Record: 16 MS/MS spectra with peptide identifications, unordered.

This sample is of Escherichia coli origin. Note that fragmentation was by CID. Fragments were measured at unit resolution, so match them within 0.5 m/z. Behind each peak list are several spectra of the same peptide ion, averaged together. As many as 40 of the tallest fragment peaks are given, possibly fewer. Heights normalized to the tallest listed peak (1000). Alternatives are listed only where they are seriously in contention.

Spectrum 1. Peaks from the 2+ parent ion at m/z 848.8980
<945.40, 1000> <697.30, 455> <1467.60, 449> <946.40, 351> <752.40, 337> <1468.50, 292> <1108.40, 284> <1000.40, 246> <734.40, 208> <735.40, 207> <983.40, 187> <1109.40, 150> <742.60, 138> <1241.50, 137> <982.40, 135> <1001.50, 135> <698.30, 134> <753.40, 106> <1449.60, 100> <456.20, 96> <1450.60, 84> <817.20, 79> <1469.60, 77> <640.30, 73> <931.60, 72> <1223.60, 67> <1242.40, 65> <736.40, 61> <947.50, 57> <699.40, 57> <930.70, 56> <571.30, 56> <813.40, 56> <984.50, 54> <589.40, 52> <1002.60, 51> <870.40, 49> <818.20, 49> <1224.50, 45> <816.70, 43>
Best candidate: FLNTLYTM[Oxidation]GPSPEPN
Chance of being right: 90%
Chemical formula: C76H113N17O25S
Intensity explained: 81%
Protein: Formate acetyltransferase 1 (pflB, P09373)
Position in protein: 357-371
Species: Escherichia coli
Residues the ladder does not order: F1-L5, T7-M8, P10-S11, P12-E13, P14-N15
Fragment assignments: 456.20 y4; 640.30 y6 +PS; 697.30 y7 +G; 945.40 y9 +TM[Oxidation]; 1108.40 y10 +Y; 589.40 b5; 752.40 b6 +Y; 1000.40 b8 +TM[Oxidation]; 1241.50 b11 +GPS; 1467.60 b13 +PE; 571.30 b5-H2O; 734.40 b6-H2O; 982.40 b8-H2O; 983.40 b8-NH3; 1223.60 b11-H2O; 1449.60 b13-H2O; 698.30 y7 13C; 753.40 b6 13C; 946.40 y9 13C; 984.50 b8-NH3 13C; 1001.50 b8 13C; 1109.40 y10 13C; 1242.40 b11 13C; 1468.50 b13 13C

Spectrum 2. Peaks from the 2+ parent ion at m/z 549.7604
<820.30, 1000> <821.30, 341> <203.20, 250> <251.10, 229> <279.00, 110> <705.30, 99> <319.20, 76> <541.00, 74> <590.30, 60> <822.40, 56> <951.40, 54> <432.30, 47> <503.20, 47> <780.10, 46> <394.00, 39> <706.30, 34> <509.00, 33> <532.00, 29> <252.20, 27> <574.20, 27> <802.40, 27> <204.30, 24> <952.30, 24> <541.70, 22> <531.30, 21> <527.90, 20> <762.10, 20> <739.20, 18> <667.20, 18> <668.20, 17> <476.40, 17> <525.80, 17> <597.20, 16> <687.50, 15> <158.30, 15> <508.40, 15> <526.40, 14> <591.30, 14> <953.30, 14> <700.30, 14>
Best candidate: FMDDSAITAK
Chance of being right: 99%
Chemical formula: C47H75N11O17S
Intensity explained: 75%
Protein: Osmotically-inducible protein Y (osmY, P0AFH8)
Position in protein: 53-62
Species: Escherichia coli
Residues the ladder does not order: T8-A9
Fragment assignments: 319.20 y3 +TAK; 432.30 y4 +I; 503.20 y5 +A; 590.30 y6 +S; 705.30 y7 +D; 820.30 y8 +D; 951.40 y9 +M; 279.00 b2 +FM; 394.00 b3 +D; 509.00 b4 +D; 780.10 b7 +SAI; 952.30 b9 +TA; 802.40 y8-H2O; 251.10 a2; 591.30 y6 13C; 706.30 y7 13C; 821.30 y8 13C; 953.30 b9 13C

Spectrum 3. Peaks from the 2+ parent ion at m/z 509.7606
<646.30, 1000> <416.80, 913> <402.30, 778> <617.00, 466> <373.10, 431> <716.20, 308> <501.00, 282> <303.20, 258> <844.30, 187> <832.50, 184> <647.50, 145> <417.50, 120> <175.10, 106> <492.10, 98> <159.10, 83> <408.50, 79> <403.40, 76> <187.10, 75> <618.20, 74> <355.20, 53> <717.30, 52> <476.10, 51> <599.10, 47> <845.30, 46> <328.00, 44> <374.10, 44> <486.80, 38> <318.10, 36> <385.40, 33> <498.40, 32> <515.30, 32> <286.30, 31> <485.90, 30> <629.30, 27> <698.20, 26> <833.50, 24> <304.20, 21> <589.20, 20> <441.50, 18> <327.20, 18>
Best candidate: DAWMIVQR
Chance of being right: 99%
Chemical formula: C45H71N13O12S
Intensity explained: 86%
Protein: Hydrogenase-2 large chain (hybC, P0ACE0)
Position in protein: 52-59
Species: Escherichia coli
Residues the ladder does not order: D1-A2
Fragment assignments: 175.10 y1 +R; 303.20 y2 +Q; 402.30 y3 +V; 515.30 y4 +I; 646.30 y5 +M; 832.50 y6 +W; 416.80 y6++; 187.10 b2 +DA; 373.10 b3 +W; 617.00 b5 +MI; 716.20 b6 +V; 844.30 b7 +Q; 498.40 y4-NH3; 629.30 y5-NH3; 355.20 b3-H2O; 599.10 b5-H2O; 698.20 b6-H2O; 476.10 a4; 501.00 precursor-H2O++; 374.10 b3 13C; 403.40 y3 13C; 717.30 b6 13C; 833.50 y6 13C; 845.30 b7 13C

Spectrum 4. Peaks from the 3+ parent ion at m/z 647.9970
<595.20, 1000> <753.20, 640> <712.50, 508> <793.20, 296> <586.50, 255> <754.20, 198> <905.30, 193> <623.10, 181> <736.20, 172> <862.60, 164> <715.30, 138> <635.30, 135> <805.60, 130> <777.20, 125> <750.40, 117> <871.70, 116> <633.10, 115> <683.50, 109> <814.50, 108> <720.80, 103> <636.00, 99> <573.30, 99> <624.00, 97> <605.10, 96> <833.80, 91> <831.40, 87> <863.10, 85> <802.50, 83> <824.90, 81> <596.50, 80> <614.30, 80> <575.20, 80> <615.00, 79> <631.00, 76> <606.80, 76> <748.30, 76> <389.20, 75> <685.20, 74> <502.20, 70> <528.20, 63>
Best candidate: AENPDLISGENSAAALLEK
Chance of being right: 90%
Chemical formula: C82H136N22O32
Intensity explained: 53%
Protein: Type I restriction enzyme EcoKI specificity subunit (hsdS, P05719)
Position in protein: 428-446
Species: Escherichia coli
Residues the ladder does not order: A1-E2, P4-I7, S8-N11, E18-K19
Fragment assignments: 389.20 y3 +LEK; 502.20 y4 +L; 573.30 y5 +A; 715.30 y7 +AA; 802.50 y8 +S; 595.20 y12++; 814.50 y16++; 871.70 y17++ +N; 753.20 b7; 614.30 b12++; 685.20 b14++ +AA; 720.80 b15++ +A; 777.20 b16++ +L; 833.80 b17++ +L; 623.10 b6-NH3; 736.20 b7-NH3; 624.00 b6-NH3 13C; 754.20 b7 13C

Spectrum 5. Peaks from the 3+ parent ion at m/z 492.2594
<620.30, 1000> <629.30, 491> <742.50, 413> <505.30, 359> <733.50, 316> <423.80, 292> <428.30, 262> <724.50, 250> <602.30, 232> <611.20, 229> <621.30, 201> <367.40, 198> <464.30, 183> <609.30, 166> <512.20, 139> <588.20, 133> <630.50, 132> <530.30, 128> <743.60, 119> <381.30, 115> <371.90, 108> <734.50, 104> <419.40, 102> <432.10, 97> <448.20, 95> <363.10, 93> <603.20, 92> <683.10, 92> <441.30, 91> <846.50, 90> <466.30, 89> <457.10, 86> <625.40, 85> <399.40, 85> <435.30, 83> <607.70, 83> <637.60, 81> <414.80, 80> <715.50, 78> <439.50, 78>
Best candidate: EGETLVLLDGTEAK
Chance of being right: 90%
Chemical formula: C63H107N15O25
Intensity explained: 67%
Protein: Phenylalanine--tRNA ligase beta subunit (pheT, P07395)
Position in protein: 283-296
Species: Escherichia coli
Residues the ladder does not order: E1-L5, T11-K14
Fragment assignments: 448.20 y4; 505.30 y5 +G; 620.30 y6 +D; 733.50 y7 +L; 367.40 y7++; 846.50 y8 +L; 423.80 y8++; 530.30 b5; 742.50 b7 +VL; 371.90 b7++; 428.30 b8++ +L; 602.30 y6-H2O; 715.50 y7-H2O; 414.80 y8-H2O++; 419.40 b8-H2O++; 629.30 b6 or b12++; 603.20 y6-H2O 13C; 621.30 y6 13C; 734.50 y7 13C; 743.60 b7 13C

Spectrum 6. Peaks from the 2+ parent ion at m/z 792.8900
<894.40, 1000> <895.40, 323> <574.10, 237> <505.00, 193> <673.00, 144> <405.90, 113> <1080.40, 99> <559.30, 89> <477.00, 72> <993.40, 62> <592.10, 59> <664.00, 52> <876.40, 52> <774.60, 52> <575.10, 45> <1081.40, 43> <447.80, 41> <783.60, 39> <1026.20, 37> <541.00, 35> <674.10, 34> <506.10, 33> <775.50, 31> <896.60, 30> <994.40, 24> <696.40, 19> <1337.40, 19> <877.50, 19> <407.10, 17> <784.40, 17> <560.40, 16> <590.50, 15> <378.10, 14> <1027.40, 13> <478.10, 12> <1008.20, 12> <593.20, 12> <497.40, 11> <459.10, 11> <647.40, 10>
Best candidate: C[Pyro-carbamidomethyl]DFVSVPTHPTITK
Chance of being right: 99%
Intensity explained: 90%
Protein: Bifunctional protein HldE (hldE, P76658)
Position in protein: 93-106
Species: Escherichia coli
Residues the ladder does not order: C1-D2, P7-H9, P10-K14
Fragment assignments: 559.30 y5; 894.40 y8 +PTH; 447.80 y8++; 993.40 y9 +V; 1080.40 y10 +S; 664.00 y12++ +FV; 405.90 b3 +C[Pyro-carbamidomethyl]DF; 505.00 b4 +V; 592.10 b5 +S; 1026.20 b9; 876.40 y8-H2O; 574.10 b5-H2O; 673.00 b6-H2O; 477.00 a4; 783.60 precursor-H2O++; 506.10 b4 13C; 560.40 y5 13C; 575.10 b5-H2O 13C; 593.20 b5 13C; 674.10 b6-H2O 13C; 877.50 y8-H2O 13C; 895.40 y8 13C; 994.40 y9 13C; 1081.40 y10 13C

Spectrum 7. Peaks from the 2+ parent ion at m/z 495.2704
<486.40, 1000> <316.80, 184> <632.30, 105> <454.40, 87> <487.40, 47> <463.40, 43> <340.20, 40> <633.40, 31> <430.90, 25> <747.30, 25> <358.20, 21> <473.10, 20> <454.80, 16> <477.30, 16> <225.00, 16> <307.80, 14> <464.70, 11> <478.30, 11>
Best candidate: ELDPM[Oxidation]IKK
Chance of being right: 99%
Chemical formula: C43H76N10O14S
Intensity explained: 84%
Protein: Formate acetyltransferase 1 (pflB, P09373)
Position in protein: 129-136
Species: Escherichia coli
Residues the ladder does not order: P4-K8
Fragment assignments: 632.30 y5; 316.80 y5++; 747.30 y6 +D; 430.90 y7++ +L; 358.20 b3 +ELD; 225.00 b2-H2O; 340.20 b3-H2O; 486.40 precursor-H2O++; 633.40 y5 13C

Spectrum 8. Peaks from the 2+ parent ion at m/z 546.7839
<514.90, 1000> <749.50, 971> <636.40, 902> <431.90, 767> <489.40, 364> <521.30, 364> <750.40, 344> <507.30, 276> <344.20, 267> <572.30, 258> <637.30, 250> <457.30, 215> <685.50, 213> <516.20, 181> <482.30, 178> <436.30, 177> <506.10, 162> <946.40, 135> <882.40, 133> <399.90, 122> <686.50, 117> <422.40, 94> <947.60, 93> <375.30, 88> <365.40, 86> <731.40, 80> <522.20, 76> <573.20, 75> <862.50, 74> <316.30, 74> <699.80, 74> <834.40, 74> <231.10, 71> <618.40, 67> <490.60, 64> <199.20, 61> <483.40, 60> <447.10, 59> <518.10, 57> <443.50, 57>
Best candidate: DDIIDVM[Oxidation]KK
Chance of being right: 99%
Chemical formula: C46H81N11O17S
Intensity explained: 64%
Protein: DNA-directed RNA polymerase subunit beta (rpoB, P0A8V2)
Position in protein: 423-431
Species: Escherichia coli
Residues the ladder does not order: M7-K8
Fragment assignments: 422.40 y3 +M[Oxidation]KK; 521.30 y4 +V; 636.40 y5 +D; 749.50 y6 +I; 375.30 y6++; 862.50 y7 +I; 431.90 y7++; 489.40 y8++ +D; 231.10 b2 +DD; 344.20 b3 +I; 457.30 b4 +I; 572.30 b5 +D; 946.40 b8 +VM[Oxidation]K; 618.40 y5-H2O; 731.40 y6-H2O; 316.30 a3; 522.20 y4 13C; 573.20 b5 13C; 637.30 y5 13C; 750.40 y6 13C; 947.60 b8 13C

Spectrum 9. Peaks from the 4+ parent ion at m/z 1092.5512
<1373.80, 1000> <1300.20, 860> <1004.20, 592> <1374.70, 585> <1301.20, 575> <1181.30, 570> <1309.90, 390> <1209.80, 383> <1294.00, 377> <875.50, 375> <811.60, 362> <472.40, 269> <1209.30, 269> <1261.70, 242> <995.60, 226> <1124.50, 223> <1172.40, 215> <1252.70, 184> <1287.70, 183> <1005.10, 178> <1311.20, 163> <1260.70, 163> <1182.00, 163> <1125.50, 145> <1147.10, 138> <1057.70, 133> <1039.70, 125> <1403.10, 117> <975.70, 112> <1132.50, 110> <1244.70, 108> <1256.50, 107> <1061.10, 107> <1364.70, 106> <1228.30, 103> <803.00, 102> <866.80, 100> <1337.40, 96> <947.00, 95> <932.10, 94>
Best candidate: GEEYIVGQAAHNYLFEAGGAAVLGSIQPQPIDAAADGTLPLDK
Chance of being right: 90%
Chemical formula: C195H300N50O64
Intensity explained: 45%
Protein: Low specificity L-threonine aldolase (ltaE, P75823)
Position in protein: 73-115
Species: Escherichia coli
Residues the ladder does not order: G1-A17, G18-A20, A21-V22, L23-S25, P28-L39, P40-K43
Fragment assignments: 472.40 y4; 811.60 y16++; 875.50 y17++ +Q; 932.10 y18++ +I; 947.00 b17++; 1039.70 b20++ +GGA; 1124.50 b22++ +AV; 1309.90 b26++; 1373.80 b27++ +Q; 1364.70 b27-H2O++; 975.70 b18++ or y19++; 1004.20 b19++ or y20++; 1181.30 y24++ or b23++; 1209.80 y25++ or b24++

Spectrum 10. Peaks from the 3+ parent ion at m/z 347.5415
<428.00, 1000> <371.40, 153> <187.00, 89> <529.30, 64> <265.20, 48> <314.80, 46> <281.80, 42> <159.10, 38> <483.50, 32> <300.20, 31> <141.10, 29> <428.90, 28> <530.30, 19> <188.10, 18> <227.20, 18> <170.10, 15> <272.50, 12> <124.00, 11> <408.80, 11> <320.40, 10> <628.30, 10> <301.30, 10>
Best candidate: GELLVPERK
Chance of being right: 99%
Chemical formula: C46H81N13O14
Intensity explained: 88%
Protein: Type II NADH:quinone oxidoreductase (ndh, P00393)
Position in protein: 104-112
Species: Escherichia coli
Residues the ladder does not order: G1-E2, P6-K9
Fragment assignments: 529.30 y4; 265.20 y4++; 628.30 y5 +V; 314.80 y5++; 371.40 y6++ +L; 428.00 y7++ +L; 187.00 b2 +GE; 300.20 b3 +L; 483.50 y8-H2O++; 159.10 a2; 530.30 y4 13C

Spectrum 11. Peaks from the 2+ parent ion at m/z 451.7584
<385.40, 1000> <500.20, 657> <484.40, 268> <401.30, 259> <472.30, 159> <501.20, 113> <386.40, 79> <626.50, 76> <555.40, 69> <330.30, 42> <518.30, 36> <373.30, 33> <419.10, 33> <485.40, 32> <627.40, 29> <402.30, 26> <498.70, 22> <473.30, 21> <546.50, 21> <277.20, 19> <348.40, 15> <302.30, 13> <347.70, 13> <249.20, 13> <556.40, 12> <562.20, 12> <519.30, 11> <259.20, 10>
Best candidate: EFAAVPIR
Chance of being right: 99%
Chemical formula: C42H67N11O11
Intensity explained: 63%
Protein: Bifunctional glutathionylspermidine synthetase/amidase (gss, P0AES0)
Position in protein: 458-465
Species: Escherichia coli
Residues the ladder does not order: E1-F2, P6-R8
Fragment assignments: 385.40 y3 +PIR; 484.40 y4 +V; 555.40 y5 +A; 626.50 y6 +A; 518.30 b5; 330.30 b3-H2O; 401.30 b4-H2O; 386.40 y3 13C; 402.30 b4-H2O 13C; 485.40 y4 13C; 519.30 b5 13C; 556.40 y5 13C; 627.40 y6 13C

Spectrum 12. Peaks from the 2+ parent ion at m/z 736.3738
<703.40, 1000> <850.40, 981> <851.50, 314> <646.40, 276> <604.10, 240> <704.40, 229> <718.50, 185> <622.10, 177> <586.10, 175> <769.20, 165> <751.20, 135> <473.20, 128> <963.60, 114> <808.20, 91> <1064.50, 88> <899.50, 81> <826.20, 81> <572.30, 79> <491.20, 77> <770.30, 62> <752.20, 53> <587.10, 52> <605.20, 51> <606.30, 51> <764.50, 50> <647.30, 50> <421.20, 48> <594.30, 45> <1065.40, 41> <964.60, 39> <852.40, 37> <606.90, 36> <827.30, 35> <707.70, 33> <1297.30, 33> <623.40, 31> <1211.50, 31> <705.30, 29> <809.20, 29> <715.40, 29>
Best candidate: EMFTLFGPQFVR
Chance of being right: 99%
Chemical formula: C70H102N16O17S
Intensity explained: 81%
Protein: Orotidine 5'-phosphate decarboxylase (pyrF, P08244)
Position in protein: 48-59
Species: Escherichia coli
Residues the ladder does not order: E1-M2, P8-Q9, F10-R12
Fragment assignments: 421.20 y3 +FVR; 646.40 y5 +PQ; 703.40 y6 +G; 850.40 y7 +F; 963.60 y8 +L; 1064.50 y9 +T; 1211.50 y10 +F; 622.10 b5; 769.20 b6 +F; 826.20 b7 +G; 491.20 b4-H2O; 604.10 b5-H2O; 751.20 b6-H2O; 808.20 b7-H2O; 594.30 a5; 605.20 b5-H2O 13C; 647.30 y5 13C; 704.40 y6 13C; 752.20 b6-H2O 13C; 770.30 b6 13C; 809.20 b7-H2O 13C; 827.30 b7 13C; 851.50 y7 13C; 964.60 y8 13C; 1065.40 y9 13C

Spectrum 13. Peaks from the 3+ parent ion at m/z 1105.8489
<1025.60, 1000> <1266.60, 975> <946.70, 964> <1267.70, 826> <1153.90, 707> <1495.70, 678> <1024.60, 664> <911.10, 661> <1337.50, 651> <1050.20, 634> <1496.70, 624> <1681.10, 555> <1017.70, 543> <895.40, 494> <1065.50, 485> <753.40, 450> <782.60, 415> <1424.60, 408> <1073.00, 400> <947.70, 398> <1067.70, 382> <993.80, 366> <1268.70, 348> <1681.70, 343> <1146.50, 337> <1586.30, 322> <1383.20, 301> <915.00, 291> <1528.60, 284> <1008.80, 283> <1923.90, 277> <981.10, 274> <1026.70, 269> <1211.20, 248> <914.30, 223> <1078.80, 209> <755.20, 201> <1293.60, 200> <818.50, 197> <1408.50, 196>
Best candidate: DKHM[Oxidation]TADAAAHEVIEGQASALEELDDEYLK
Chance of being right: 90%
Chemical formula: C140H219N37O54S
Intensity explained: 51%
Protein: Phosphoenolpyruvate-protein phosphotransferase (ptsI, P08839)
Position in protein: 95-124
Species: Escherichia coli
Residues the ladder does not order: K2-E15, G16-Q17, L21-E22, D25-Y28, L29-K30
Fragment assignments: 782.60 y6; 895.40 y7 +L; 1024.60 y8 +E; 1266.60 y10 +LE; 1337.50 y11 +A; 1424.60 y12 +S; 1495.70 y13 +A; 1067.70 y29+++; 818.50 b15++; 911.10 b17++ +GQ; 946.70 b18++ +A; 1025.60 b20++ +SA; 1146.50 b22++ +LE; 1211.20 b23++ +E; 1528.60 b28++; 981.10 b19-H2O++; 1496.70 y13 13C

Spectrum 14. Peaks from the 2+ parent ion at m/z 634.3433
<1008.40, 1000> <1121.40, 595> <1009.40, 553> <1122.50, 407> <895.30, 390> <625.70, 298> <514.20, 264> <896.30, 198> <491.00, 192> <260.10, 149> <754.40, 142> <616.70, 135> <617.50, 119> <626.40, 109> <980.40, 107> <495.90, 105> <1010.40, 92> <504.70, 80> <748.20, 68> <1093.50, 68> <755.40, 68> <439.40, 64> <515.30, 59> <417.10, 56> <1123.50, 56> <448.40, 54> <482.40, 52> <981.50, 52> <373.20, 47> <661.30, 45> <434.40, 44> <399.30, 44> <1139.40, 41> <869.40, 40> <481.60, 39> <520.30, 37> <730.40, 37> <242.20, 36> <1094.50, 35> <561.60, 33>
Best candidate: GANRDFSFIIK
Chance of being right: 99%
Chemical formula: C58H90N16O16
Intensity explained: 73%
Protein: Aspartate aminotransferase (aspC, P00509)
Position in protein: 333-343
Species: Escherichia coli
Residues the ladder does not order: G1-A2, N3-R4
Fragment assignments: 260.10 y2 +IK; 373.20 y3 +I; 520.30 y4 +F; 754.40 y6 +FS; 869.40 y7 +D; 1139.40 y9 +NR; 399.30 b4; 514.20 b5 +D; 661.30 b6 +F; 748.20 b7 +S; 895.30 b8 +F; 1008.40 b9 +I; 1121.40 b10 +I; 242.20 y2-H2O; 980.40 a9; 1093.50 a10; 515.30 b5 13C; 755.40 y6 13C; 896.30 b8 13C; 1009.40 b9 13C; 1122.50 b10 13C

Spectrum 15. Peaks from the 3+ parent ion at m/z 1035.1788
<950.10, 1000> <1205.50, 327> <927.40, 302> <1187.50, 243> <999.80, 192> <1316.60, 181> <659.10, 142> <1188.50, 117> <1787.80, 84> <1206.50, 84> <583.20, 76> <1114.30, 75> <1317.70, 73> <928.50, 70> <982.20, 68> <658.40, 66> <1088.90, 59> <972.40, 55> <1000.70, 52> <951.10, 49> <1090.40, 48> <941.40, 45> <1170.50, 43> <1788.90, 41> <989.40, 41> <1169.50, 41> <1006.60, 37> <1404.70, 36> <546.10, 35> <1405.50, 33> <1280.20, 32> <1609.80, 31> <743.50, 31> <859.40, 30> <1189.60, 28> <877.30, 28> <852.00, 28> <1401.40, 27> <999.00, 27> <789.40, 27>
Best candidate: AGTGISNYINTIPVEEQPEYPGNLELER
Chance of being right: 90%
Chemical formula: C136H211N35O48
Intensity explained: 72%
Protein: Pyruvate dehydrogenase E1 component (aceE, P0AFG8)
Position in protein: 53-80
Species: Escherichia coli
Residues the ladder does not order: A1-Y8, N10-T11, P13-V14, E15-Q17, P18-E19, P21-R28
Fragment assignments: 927.40 y8; 1090.40 y9 +Y; 1316.60 y11 +PE; 852.00 y14++ +EEQ; 950.10 y16++ +PV; 1006.60 y17++ +I; 1170.50 y20++ +INT; 877.30 b9; 1205.50 b12 +NTI; 1787.80 b17; 1088.90 b20++ +PEY; 583.20 b7-H2O; 859.40 b9-H2O; 1187.50 b12-H2O; 659.10 y5 or y11++; 928.50 y8 13C; 1206.50 b12 13C; 1317.70 y11 13C; 1788.90 b17 13C

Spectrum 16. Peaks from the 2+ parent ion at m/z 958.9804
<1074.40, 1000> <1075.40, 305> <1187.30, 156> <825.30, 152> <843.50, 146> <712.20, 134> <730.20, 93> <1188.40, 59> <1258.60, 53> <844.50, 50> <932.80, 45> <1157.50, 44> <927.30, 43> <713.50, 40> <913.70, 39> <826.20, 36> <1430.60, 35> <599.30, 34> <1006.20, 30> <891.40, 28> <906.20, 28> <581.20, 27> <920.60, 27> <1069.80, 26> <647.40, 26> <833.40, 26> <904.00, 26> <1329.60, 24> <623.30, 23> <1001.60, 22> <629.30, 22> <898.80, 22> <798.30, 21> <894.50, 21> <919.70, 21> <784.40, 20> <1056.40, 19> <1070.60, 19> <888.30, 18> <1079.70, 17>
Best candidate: ELMITAALPGSGEWGTQR
Chance of being right: 99%
Chemical formula: C83H133N23O27S
Intensity explained: 79%
Protein: tRNA pseudouridine synthase D (truD, Q57261)
Position in protein: 252-269
Species: Escherichia coli
Residues the ladder does not order: L2-I4, P9-S11, G12-E13, W14-R18
Fragment assignments: 647.40 y5; 833.40 y7 +GE; 1074.40 y10 +PGS; 1187.30 y11 +L; 1258.60 y12 +A; 1329.60 y13 +A; 1430.60 y14 +T; 894.50 y17++ +LMI; 730.20 b7; 843.50 b8 +L; 629.30 y5-H2O; 1056.40 y10-H2O; 712.20 b7-H2O; 825.30 b8-H2O; 826.20 b8-H2O 13C; 844.50 b8 13C; 1075.40 y10 13C; 1188.40 y11 13C